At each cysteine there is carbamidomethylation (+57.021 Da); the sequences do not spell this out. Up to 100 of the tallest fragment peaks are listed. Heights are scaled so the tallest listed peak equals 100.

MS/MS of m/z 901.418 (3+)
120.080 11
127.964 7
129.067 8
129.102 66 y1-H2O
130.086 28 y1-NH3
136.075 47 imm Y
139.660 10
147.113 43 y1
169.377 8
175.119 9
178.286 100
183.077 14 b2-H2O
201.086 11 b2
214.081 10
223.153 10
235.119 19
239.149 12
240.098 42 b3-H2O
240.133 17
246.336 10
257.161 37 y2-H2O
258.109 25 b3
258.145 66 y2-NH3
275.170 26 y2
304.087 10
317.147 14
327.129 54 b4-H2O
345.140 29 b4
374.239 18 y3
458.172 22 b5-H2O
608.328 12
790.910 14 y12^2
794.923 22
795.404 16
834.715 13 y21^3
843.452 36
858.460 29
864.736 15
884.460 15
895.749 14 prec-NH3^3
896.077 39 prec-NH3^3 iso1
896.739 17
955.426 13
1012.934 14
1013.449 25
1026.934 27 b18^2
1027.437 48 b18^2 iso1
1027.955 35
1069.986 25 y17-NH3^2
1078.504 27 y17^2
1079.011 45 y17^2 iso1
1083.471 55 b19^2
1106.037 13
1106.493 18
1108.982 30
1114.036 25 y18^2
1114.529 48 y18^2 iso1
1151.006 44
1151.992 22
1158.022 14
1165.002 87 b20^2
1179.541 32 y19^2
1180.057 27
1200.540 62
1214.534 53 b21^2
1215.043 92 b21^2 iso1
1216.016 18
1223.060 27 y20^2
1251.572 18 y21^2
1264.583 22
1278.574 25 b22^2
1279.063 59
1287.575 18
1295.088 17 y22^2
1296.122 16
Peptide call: (ac)-ASGSMATSEEERSLRECELYVQK, confident, 99%
Mods: acetylation on the N-terminus | Molecular formula: C110H180N32O43S2 | Explained intensity: 59% | Bond coverage: 12 of 22 | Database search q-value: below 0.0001 | Protein match: cAMP-dependent protein kinase type I-alpha regulatory subunit (Prkar1a, Q9DBC7) | Location: 2-24 | Order taken from the database: T7-E11, R12-E18

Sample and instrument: Taxonomy: Mus musculus. Conditions of this sample: material: chromatoid body from testis; genotype: Smg6 germ-cell conditional knockout (Ngn3-Cre); extract: DDX4 immunoprecipitation (chromatoid body isolation). The enzyme used for digestion was trypsin. Instrument used: LTQ Orbitrap Elite. Fragmentation used: HCD.